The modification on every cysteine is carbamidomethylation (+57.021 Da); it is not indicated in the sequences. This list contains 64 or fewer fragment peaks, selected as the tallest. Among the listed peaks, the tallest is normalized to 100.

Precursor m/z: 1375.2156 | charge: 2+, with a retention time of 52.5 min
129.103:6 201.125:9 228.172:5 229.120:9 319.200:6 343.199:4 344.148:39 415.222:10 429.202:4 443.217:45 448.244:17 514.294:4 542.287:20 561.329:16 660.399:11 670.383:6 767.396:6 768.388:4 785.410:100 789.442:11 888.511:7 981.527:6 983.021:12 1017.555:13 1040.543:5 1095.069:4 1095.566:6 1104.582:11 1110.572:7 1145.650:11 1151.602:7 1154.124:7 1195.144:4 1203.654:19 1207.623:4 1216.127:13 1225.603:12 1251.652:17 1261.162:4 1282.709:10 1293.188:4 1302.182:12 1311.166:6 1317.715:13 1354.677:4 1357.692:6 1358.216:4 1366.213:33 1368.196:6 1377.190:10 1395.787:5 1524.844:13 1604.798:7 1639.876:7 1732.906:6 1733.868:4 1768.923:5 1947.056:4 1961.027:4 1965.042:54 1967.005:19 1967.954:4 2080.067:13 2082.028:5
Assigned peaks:
129.103,y1-H2O
201.125,a2
228.172,int VK
229.120,b2
319.200,y3
343.199,int VKD
344.148,b3
415.222,a4
443.217,b4
448.244,y4
514.294,a5
542.287,b5
561.329,y5
660.399,y6
670.383,b6
767.396,b7-H2O
768.388,b7-NH3
785.410,b7
789.442,y7
888.511,y8
981.527,b9
983.021,y17(2+)
1017.555,y9
1040.543,y18(2+)
1095.069,b19(2+)
1095.566,y19-H2O(2+)
1104.582,y19(2+)
1110.572,b10
1145.650,y10
1151.602,b20(2+)
1154.124,y20(2+)
1195.144,y21-NH3(2+)
1203.654,y21(2+)
1207.623,b21-NH3(2+)
1216.127,b21(2+)
1225.603,b11
1251.652,b22(2+)
1261.162,y22(2+)
1282.709,y11
1302.182,b23(2+)
1317.715,y23(2+)
1366.213,prec-H2O(2+)
1395.787,y12
1524.844,y13
1604.798,b14
1639.876,y14
1732.906,b15
1768.923,y15
1965.042,y17
2080.067,y18
Top candidate: DIDVVKDPVEDELHKEVEVIEATK
How sure: 99%
Molecular formula: C120H197N29O44 | Mass error: +3.5 ppm | Share of listed intensity explained: 89% | Cleavages seen: 22 of 23 | Organism: Homo sapiens | Measured neutral mass: 2748.417 Da | Order not shown by the fragments: P8-V9

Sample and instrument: Derived from Homo sapiens. The peptides result from digestion with trypsin. The spectra were recorded with HCD fragmentation.